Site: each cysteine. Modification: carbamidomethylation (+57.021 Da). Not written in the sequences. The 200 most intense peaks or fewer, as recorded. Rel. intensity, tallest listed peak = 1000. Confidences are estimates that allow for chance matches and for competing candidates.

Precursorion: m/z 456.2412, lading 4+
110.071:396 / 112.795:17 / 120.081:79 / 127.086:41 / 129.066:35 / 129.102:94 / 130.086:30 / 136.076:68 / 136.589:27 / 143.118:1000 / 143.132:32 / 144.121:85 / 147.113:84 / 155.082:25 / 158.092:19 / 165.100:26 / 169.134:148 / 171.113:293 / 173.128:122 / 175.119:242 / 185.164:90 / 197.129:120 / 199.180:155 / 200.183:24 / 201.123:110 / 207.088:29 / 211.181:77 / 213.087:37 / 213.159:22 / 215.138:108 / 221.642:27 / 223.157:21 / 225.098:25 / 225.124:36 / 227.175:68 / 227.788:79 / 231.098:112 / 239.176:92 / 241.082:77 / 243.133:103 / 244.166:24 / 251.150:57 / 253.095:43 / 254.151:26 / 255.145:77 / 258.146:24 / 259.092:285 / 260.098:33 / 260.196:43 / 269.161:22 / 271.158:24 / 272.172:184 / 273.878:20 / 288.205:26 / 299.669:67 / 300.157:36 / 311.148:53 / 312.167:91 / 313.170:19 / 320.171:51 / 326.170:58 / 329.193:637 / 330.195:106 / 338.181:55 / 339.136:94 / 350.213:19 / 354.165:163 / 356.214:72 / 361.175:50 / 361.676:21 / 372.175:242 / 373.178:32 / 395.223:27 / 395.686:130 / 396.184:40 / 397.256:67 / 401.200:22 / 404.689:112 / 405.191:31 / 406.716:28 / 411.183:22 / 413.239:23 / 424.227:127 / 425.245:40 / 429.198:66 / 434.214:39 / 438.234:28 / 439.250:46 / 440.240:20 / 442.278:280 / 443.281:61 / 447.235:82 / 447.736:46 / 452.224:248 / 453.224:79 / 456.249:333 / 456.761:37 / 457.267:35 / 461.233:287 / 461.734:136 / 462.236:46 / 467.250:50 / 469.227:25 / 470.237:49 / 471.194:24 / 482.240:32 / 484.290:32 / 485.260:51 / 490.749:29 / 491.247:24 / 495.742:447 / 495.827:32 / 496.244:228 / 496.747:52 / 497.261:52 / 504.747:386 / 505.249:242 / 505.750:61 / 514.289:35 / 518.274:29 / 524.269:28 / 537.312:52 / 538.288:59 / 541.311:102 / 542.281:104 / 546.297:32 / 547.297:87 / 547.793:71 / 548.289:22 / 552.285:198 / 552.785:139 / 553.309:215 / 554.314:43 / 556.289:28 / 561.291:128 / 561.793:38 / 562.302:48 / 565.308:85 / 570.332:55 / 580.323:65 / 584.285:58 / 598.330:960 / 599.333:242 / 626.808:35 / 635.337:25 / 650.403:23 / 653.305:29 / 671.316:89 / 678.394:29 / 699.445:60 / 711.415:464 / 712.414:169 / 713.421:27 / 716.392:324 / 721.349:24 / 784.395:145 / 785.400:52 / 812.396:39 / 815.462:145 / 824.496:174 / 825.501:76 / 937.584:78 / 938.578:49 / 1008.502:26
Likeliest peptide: SLHDFALHSLMQIGPR (0.99)
PTMs: none | Elemental formula: C81H128N24O22S | Precursor mass error: +0.1 ppm | Share of listed intensity explained: 37% | Protein match: HEAT repeat-containing protein 5A (Heatr5a, Q5PRF0) | Protein positions: 1968-1983 | Taxon: Mus musculus | Precursor neutral mass: 1820.936 Da | Residues the ladder does not order: S1-L2, D4-A6
Peak identities:
329.19  y3
495.74  b9-H2O²⁺
110.07  immonium H
504.75  b9²⁺
461.23  b8²⁺
442.28  y4
452.22  b8-H2O²⁺
505.25  b9²⁺ 13C
175.12  y1
496.24  b9-H2O²⁺ 13C
553.31  y5-NH3
552.29  b10-H2O²⁺
272.17  y2
784.40  b7
552.79  b10-H2O²⁺ 13C
461.73  b8²⁺ 13C
561.29  b10²⁺
173.13  a2
201.12  b2
330.20  y3 13C
312.17  y3-NH3
671.32  b6
120.08  immonium F
255.15  y2-NH3
505.75  b9²⁺ 13C2
443.28  y4 13C
338.18  b3
570.33  y5
785.40  b7 13C
496.75  b9-H2O²⁺ 13C2
320.17  b3-H2O
462.24  b8²⁺ 13C2
554.31  y5-NH3 13C
425.25  y4-NH3
561.79  b10²⁺ 13C
626.81  b11²⁺
653.31  b6-H2O
221.64  y4²⁺
136.59  y2²⁺
1008.50  b9
165.10  y3²⁺
471.19  int HDFA
313.17  y3-NH3 13C
158.09  y1-NH3
Likely co-fragmented peptide: GLEELLIGGSHLK (3+, m/z 455.93): y1 147.11, b2 171.11, y2 260.20, b3 300.16, y3 397.26, b4 429.20, y4 484.29, y5 541.31, b5 542.28, y6 598.33, y7 711.42, y8 824.50, y9 937.58

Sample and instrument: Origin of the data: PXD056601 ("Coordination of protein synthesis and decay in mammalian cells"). The sample originates from Mus musculus. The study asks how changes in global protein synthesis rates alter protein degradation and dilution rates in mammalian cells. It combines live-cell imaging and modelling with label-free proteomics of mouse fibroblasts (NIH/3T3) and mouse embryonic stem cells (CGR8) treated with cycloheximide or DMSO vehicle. Digestion protease: trypsin. The fragmentation method was HCD, and the measurements were made on Orbitrap Exploris 480.